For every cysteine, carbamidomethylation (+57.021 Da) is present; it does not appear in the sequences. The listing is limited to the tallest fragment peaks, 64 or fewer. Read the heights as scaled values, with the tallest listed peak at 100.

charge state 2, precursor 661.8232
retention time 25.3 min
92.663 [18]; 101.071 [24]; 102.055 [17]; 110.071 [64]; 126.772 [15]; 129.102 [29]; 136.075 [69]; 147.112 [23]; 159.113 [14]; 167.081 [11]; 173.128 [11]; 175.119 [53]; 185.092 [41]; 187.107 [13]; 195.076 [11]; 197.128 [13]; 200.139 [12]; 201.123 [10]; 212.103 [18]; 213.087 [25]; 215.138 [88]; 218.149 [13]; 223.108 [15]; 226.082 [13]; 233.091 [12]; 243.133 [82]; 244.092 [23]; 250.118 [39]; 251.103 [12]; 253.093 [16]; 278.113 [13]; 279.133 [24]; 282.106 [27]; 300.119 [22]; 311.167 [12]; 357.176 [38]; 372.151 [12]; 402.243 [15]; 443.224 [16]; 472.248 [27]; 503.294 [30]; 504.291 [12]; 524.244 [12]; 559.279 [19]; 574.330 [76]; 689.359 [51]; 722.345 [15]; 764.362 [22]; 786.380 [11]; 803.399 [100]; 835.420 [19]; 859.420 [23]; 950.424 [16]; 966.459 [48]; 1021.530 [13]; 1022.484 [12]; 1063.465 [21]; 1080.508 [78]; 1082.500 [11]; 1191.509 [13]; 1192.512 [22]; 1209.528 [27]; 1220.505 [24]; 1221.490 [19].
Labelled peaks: 101.071 -> immonium Q; 102.055 -> immonium E; 136.075 -> immonium Y; 175.119 -> y1; 215.138 -> a2; 226.082 -> int EN-H2O; 243.133 -> b2; 244.092 -> int EN; 250.118 -> int NY-CO; 278.113 -> int NY; 357.176 -> b3; 402.243 -> y3; 503.294 -> y4; 574.330 -> y5; 689.359 -> y6; 786.380 -> y7-NH3; 803.399 -> y7; 966.459 -> y8; 1063.465 -> y9-NH3; 1080.508 -> y9; 1192.512 -> y10-NH3; 1209.528 -> y10
Possible sequences: {"IENYNDATQVR": "99%"}
Molecular formula: C55H87N17O21; Explained intensity: 55%; Bonds covered: 9 of 10; Precursor neutral mass: 1321.632 Da

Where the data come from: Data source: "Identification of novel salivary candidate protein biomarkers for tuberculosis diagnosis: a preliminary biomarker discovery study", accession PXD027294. Organism(s): Homo sapiens. The sample: material: saliva. Enzyme: trypsin. The measurements used Q Exactive as the mass spectrometer and HCD for fragmentation.